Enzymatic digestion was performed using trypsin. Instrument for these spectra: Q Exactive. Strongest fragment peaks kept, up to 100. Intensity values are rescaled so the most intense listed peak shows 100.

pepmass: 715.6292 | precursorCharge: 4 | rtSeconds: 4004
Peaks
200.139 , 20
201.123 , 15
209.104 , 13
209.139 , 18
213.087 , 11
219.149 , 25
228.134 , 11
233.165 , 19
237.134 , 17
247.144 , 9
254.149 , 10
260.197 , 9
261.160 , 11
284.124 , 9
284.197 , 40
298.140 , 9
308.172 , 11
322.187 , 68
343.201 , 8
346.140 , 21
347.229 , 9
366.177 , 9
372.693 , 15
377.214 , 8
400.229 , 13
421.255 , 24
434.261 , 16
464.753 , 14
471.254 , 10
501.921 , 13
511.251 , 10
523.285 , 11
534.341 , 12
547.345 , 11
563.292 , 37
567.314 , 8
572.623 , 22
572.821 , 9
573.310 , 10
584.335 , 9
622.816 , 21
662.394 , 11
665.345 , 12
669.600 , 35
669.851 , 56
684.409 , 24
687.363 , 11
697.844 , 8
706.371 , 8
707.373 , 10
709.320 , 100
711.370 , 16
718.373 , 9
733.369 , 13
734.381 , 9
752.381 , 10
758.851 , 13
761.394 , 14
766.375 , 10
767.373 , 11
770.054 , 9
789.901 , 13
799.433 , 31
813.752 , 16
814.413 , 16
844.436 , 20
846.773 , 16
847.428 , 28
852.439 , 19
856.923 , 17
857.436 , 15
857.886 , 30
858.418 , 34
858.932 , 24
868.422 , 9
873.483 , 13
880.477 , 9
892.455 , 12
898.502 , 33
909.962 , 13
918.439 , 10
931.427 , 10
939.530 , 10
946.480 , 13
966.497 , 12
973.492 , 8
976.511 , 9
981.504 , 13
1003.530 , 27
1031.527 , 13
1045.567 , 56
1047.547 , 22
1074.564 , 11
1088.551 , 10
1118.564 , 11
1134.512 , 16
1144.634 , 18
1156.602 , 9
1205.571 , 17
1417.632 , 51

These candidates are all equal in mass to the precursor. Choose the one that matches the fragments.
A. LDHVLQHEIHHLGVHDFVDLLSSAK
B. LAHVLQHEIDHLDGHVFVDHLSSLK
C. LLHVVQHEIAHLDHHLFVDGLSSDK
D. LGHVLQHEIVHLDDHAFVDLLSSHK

Final answer: B, LAHVLQHEIDHLDGHVFVDHLSSLK. Matches among the b and y ions: 3 for A, 32 for B, 0 for C and 9 for D.

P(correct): 99%
Fragment annotation:
mz,ion
260.197,y2
308.172,int(AHV)
322.187,b3
347.229,y3
366.177,int(IDH)
400.229,b7++
421.255,b4
434.261,y4
464.753,b8++
523.285,y9++
534.341,b5
547.345,y5
572.623,b15+++
572.821,y10++
662.394,b6
669.600,y23++++
669.851,y12++
684.409,y6
711.370,precursor-NH3++++
718.373,y13-H2O++
733.369,y19+++
752.381,b13-H2O++
761.394,b13++
789.901,b14++
799.433,y7
813.752,y21+++
846.773,y22+++
852.439,y15++
858.418,b15++
880.477,y8-H2O
892.455,y23+++
898.502,y8
909.962,y16++
966.497,y17++
981.504,b17++
1045.567,y9
1088.551,b19++
1144.634,y10
1156.602,b10